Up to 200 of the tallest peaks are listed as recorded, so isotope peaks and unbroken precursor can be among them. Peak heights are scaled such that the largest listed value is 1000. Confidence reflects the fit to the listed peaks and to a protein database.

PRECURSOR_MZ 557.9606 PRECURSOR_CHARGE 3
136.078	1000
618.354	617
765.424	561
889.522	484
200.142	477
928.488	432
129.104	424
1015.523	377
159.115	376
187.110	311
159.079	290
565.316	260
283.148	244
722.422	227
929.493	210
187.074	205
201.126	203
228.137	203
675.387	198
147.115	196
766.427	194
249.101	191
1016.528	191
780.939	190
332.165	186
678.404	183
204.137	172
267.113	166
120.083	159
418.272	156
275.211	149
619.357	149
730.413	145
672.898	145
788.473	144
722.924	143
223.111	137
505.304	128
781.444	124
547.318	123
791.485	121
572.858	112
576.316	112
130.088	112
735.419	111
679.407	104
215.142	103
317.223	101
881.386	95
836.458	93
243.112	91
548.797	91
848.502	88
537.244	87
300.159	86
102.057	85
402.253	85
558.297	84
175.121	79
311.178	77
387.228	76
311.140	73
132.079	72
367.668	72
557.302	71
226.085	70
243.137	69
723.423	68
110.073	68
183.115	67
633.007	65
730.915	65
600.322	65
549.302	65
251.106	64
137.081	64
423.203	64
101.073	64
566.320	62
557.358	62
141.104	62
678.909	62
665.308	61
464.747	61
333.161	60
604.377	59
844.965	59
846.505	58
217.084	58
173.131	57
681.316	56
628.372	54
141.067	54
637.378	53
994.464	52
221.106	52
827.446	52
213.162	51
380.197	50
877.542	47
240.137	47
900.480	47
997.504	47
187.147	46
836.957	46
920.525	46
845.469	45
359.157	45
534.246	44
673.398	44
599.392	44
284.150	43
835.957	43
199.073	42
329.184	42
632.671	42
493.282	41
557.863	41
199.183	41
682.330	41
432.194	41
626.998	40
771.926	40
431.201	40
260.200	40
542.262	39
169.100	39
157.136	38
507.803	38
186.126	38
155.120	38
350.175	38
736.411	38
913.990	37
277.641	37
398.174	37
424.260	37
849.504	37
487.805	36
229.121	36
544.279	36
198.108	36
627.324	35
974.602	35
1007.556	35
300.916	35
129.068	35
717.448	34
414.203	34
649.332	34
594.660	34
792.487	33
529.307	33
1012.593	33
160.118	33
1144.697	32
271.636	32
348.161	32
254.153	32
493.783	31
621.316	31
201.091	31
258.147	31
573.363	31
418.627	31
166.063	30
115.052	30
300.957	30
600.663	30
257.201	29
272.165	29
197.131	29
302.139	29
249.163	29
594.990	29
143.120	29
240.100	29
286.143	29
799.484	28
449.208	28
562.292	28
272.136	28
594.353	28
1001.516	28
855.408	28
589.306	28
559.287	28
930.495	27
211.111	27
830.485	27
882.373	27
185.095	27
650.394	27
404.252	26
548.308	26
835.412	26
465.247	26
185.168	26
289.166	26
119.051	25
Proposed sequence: HGDINQSELLYLNR (99%)
Modified residues: none | Monoisotopic mass: 1670.8376 Da | Mass error: +13.3 ppm | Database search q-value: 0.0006 | Species: Carnobacterium maltaromaticum | Observed mass: 1670.860 Da | Stretches of unproven order: H1-I4
Assigned peaks: 101.073 imm Q, 102.057 imm E, 110.073 imm H, 136.078 imm Y, 137.081 imm Y 13C, 175.121 y1, 289.166 y2, 333.161 b6++, 367.668 b7-H2O++, 402.253 y3, 423.203 b4, 432.194 b8-H2O++, 537.244 b5, 565.316 y4, 566.320 y4 13C, 665.308 b6, 678.404 y5, 679.407 y5 13C, 791.485 y6, 792.487 y6 13C, 881.386 b8, 920.525 y7, 994.464 b9, 1007.556 y8
Probably mixed in: VSYFAETIGK (2+, m/z 557.80): 147.115 y1, 187.110 b2, 204.137 y2, 317.223 y3, 350.175 b3, 418.272 y4, 547.318 y5, 618.354 y6, 765.424 y7, 928.488 y8, 1015.523 y9

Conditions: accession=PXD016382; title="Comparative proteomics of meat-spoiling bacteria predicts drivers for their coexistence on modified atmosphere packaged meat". Sample details: material: bacterial cells; medium: meat simulation medium; time: exponential growth phase. Proteins were cut into peptides with trypsin. Recorded with HCD fragmentation (instrument: Q Exactive HF-X).